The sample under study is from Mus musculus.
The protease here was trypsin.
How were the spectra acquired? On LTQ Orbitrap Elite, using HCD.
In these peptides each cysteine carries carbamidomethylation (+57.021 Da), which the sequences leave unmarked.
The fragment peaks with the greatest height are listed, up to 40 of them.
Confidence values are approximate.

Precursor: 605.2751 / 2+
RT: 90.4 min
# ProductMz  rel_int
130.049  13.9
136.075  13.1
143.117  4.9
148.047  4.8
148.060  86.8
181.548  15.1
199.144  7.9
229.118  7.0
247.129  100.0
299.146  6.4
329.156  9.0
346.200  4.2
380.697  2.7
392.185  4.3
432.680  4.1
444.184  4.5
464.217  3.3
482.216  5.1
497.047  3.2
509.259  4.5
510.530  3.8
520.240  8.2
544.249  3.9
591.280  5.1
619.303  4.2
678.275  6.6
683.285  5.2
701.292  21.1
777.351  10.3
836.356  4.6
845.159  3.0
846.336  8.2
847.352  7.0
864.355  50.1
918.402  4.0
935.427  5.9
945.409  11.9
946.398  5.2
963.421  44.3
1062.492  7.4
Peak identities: 247.13 y2, 148.06 y1, 864.36 b8, 963.42 b9, 701.29 b7, 130.05 y1-18, 136.08 Y immonium, 945.41 b9-18, 846.34 b8-18, 199.14 int(VV), 1062.49 b10, 229.12 y2-18, 935.43 a9, 683.29 b7-18, 836.36 a8, 509.26 y4, 444.18 b4, 346.20 y3
Peptide call: WGEAGAEYVVE [99%]
Modified residues: none
Molecular formula: C55H76N12O19
Monoisotopic mass: 1208.5350 Da
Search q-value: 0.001
Specificity: one end was not made by the enzyme